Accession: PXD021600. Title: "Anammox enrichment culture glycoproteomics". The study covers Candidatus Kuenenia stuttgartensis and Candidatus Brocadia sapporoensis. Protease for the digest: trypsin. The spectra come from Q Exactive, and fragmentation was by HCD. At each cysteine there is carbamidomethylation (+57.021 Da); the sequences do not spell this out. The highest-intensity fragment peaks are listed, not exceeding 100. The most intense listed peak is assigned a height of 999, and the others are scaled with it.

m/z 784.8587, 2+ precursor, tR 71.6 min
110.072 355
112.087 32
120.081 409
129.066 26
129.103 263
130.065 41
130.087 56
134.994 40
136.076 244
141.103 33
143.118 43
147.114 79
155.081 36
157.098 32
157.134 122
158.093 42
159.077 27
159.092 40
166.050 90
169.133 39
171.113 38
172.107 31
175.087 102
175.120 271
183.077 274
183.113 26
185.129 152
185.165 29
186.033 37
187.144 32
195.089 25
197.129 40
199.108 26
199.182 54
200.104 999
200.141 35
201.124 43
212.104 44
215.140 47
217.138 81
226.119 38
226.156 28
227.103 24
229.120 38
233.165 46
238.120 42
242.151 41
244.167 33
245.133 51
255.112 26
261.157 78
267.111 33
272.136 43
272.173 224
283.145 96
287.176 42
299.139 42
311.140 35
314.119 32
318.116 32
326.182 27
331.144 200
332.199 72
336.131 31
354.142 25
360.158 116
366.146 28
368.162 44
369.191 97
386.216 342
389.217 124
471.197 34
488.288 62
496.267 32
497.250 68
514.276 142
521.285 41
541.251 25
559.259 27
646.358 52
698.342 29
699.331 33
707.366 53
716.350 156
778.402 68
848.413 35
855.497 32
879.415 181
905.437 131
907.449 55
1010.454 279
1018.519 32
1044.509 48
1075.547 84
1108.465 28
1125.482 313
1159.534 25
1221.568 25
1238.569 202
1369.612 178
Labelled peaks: immonium R-NH3 = 112.087; immonium Y = 136.076; y(1)-NH3 = 158.093; immonium W = 159.092; a(2) = 172.107; y(1) = 175.120; b(2)-NH3 = 183.077; b(2) = 200.104; internal-LD-CO = 201.124; internal-PN = 212.104; internal-ML-CO = 217.138; internal-QP = 226.119; internal-LD = 229.120; internal-ML = 245.133; y(2)-NH3 = 272.136; b(3)-NH3 = 314.119; b(3) = 331.144; internal-MLD = 360.158; internal-YW(ox) = 366.146; y(3)-NH3 = 369.191; y(3) = 386.216; y(4)-H2O = 496.267; y(4)-NH3 = 497.250; y(4) = 514.276; b(5)-H2O = 541.251; b(5) = 559.259; y(5) = 716.350; y(6) = 879.415; y(7) = 1010.454; y(8)-NH3 = 1108.465; y(8) = 1125.482; y(9) = 1238.569; y(10) = 1369.612
Ranking:
* AQMLDMYW(ox)QPNR [99%]
Elemental formula: C68H101N19O20S2
Theoretical neutral mass: 1567.6912 Da
Matched intensity: 52%
Protein match: Putative hydroxylamine oxidoreductase hao (hao_2, A0A2C9CG41)
Protein's organism: Kuenenia stuttgartiensis
Residues the ladder does not order: A1-Q2, P10-N11
Apparently also in the isolation window: ALFYGLGSDGTVGANK [z=2] - y(1) = 147.114; b(2) = 185.129; y(2) = 261.157; b(3) = 332.199; y(4) = 389.217; y(5) = 488.288; y(7) = 646.358; y(9) = 848.413; y(10) = 905.437; y(11) = 1018.519; y(12) = 1075.547